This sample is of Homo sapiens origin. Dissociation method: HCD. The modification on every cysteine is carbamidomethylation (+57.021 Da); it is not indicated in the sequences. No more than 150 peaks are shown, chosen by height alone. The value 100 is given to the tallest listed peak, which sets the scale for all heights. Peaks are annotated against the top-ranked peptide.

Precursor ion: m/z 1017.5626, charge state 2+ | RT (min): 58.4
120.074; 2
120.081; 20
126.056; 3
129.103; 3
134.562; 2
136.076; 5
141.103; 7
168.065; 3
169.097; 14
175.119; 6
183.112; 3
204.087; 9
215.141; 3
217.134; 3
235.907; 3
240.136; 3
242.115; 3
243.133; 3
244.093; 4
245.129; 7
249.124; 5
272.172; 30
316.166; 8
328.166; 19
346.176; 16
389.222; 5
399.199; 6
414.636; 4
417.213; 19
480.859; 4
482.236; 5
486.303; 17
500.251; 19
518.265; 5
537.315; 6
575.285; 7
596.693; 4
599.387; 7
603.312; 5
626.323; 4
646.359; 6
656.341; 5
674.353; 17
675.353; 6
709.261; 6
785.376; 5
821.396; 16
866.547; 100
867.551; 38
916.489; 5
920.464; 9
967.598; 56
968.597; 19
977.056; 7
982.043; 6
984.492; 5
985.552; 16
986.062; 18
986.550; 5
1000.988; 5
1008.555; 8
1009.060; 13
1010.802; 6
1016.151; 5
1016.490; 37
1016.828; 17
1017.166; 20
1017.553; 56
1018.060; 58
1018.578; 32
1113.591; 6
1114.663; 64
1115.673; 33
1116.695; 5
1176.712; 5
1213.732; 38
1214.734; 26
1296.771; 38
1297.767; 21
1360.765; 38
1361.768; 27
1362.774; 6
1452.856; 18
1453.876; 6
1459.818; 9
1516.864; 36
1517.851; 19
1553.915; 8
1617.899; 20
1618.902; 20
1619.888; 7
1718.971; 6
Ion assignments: 175.12 y1, 272.17 y2, 486.30 y4, 599.39 y5, 866.55 y8, 967.60 y9, 1114.66 y10, 1213.73 y11, 1360.77 y12, 1459.82 y13, 1516.86 y14, 1617.90 y15, 1718.97 y16, 982.04 y18 2+, 169.10 b2, 316.17 b3, 417.21 b4, 518.27 b5, 575.29 b6, 674.35 b7, 821.40 b8, 920.46 b9, 1296.77 y12-CH4SO, 1452.86 y14-CH4SO, 1553.92 y15-CH4SO, 399.20 b4-H2O, 500.25 b5-H2O, 656.34 b7-H2O, 141.10 a2, 389.22 a4, 646.36 a7, 1008.56 prec-H2O 2+, 1017.55 prec 2+, 215.14 int IT, 217.13 int PF-CO, 245.13 int PF, 249.12 int FT, 328.17 int PFT-H2O, 346.18 int PFT, 603.31 int PFTTGV, 120.08 imm(F), 675.35 b7 13C, 867.55 y8 13C, 968.60 y9 13C, 1009.06 prec-H2O 2+ 13C, 1018.06 prec 2+ 13C, 1115.67 y10 13C, 1214.73 y11 13C, 1297.77 y12-CH4SO 13C, 1361.77 y12 13C, 1362.77 y12 13C2, 1618.90 y15 13C
Assignment: APFTTGVM(+15.99)VFTPGLITLPR (confidence 0.99)
Modifications: oxidation on M8; Formula: C95H152N22O25S; Precursor mass error: +4.3 ppm; Intensity explained: 77%; Backbone bonds with an ion: 15 of 18; Precursor neutral mass: 2033.111 Da